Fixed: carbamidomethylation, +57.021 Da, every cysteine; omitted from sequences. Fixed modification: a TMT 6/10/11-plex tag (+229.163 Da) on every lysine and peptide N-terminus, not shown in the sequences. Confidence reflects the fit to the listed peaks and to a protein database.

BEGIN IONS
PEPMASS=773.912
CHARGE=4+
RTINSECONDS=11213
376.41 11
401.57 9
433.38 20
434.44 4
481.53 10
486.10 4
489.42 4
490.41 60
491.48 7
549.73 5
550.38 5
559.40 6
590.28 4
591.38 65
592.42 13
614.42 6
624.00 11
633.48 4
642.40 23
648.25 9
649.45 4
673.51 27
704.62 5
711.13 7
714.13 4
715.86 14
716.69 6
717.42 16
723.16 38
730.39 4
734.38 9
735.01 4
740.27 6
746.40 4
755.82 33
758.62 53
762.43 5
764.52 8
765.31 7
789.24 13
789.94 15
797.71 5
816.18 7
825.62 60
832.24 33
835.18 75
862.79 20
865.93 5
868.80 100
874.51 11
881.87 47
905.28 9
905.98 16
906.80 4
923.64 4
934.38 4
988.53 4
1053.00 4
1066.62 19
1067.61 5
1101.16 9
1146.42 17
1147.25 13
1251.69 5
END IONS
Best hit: GLPFTATAEEVVAFFGQHCPITGGK
Estimated probability: 99%
Alternatives: none
Elemental formula: C136[13C]8H220N32[15N]2O39S
Theoretical neutral mass: 3091.6207 Da
Intensity explained: 49%
Bonds covered: 13 of 24
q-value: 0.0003
Protein: Epithelial splicing regulatory protein 1 (ESRP1, Q6NXG1)
Position in protein: 332-356
Protein's organism: Homo sapiens
Observed mass: 3091.619 Da
Interpreted peaks:
376.41 → y1
401.57 → y6++
433.38 → y2
434.44 → y2 isotope
481.53 → y7++
490.41 → y3
491.48 → y3 isotope
591.38 → y4
592.42 → y4 isotope
624.00 → b10++
642.40 → y10++
673.51 → b11++
704.62 → y5
714.13 → b12-H2O++
715.86 → y11++
717.42 → a5
723.16 → b12++
758.62 → b13++
789.24 → y12++
832.24 → b14++
874.51 → y14++
905.98 → b15++
1066.62 → b18++
1146.42 → b19++
1251.69 → b21++

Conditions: Sample origin: Homo sapiens. The peptides result from digestion with trypsin. Fragmentation was carried out by CID, with Orbitrap Fusion Lumos as the instrument. Low-resolution MS/MS; allow 0.5 m/z on fragment masses.